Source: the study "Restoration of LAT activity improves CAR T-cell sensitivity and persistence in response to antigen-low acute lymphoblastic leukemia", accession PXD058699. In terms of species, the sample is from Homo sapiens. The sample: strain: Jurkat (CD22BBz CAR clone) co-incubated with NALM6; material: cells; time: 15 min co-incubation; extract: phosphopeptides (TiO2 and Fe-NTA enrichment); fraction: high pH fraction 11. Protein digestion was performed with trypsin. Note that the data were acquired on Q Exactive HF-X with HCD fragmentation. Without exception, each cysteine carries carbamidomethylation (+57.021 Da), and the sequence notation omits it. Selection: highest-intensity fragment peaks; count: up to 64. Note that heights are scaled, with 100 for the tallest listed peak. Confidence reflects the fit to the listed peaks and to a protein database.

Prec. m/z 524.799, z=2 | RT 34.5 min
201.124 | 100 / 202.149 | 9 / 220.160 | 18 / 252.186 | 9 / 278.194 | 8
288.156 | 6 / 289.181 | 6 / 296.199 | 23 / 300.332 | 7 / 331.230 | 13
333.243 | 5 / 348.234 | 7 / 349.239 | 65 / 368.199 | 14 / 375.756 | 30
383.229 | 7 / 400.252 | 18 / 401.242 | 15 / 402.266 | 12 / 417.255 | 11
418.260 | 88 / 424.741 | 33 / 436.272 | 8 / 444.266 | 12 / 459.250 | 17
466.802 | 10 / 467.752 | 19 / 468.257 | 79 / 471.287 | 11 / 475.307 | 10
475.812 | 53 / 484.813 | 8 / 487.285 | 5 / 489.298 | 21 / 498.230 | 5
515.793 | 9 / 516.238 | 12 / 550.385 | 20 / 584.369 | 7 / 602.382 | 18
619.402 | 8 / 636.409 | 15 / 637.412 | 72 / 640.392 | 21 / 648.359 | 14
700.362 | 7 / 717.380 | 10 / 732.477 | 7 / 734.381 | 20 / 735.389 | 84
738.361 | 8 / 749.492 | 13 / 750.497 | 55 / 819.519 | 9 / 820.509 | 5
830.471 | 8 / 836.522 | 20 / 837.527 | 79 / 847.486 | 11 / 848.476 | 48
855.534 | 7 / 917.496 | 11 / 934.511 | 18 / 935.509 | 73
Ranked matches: {"ISLSK[Label:2H(4)]S[Phospho]PTK[Label:2H(4)]": "99%"}
Modified residues: a SILAC label on K5, phosphorylation on S6 and a SILAC label on K9 | Intensity explained: 76% | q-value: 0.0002 | Protein match: DBIRD complex subunit ZNF326 (ZNF326, Q5BKZ1) | Residues: 265-273 | Observed mass: 1047.583 Da | Residues whose order the peaks leave open: T8-K9
Labelled peaks: 252.19 (y2); 349.24 (y3); 516.24 (y4); 648.36 (y5); 735.39 (y6); 368.20 (y6²⁺); 848.48 (y7); 424.74 (y7²⁺); 935.51 (y8); 468.26 (y8²⁺); 201.12 (b2); 401.24 (b4); 700.36 (b6); 331.23 (y3-H2O); 418.26 (y4-H3PO4); 498.23 (y4-H2O); 550.39 (y5-H3PO4); 637.41 (y6-H3PO4); 717.38 (y6-H2O); 750.50 (y7-H3PO4); 830.47 (y7-H2O); 375.76 (y7-H3PO4²⁺); 837.53 (y8-H3PO4); 917.50 (y8-H2O); 459.25 (y8-H2O²⁺); 296.20 (b3-H2O); 383.23 (b4-H2O); 602.38 (b6-H3PO4); 475.81 (parent-H3PO4²⁺); 515.79 (parent-H2O²⁺); 202.15 (int(SK[Label:2H(4)]-H2O)); 220.16 (int(SK[Label:2H(4)])); 288.16 (int(SLS)); 333.24 (int(LSK[Label:2H(4)]))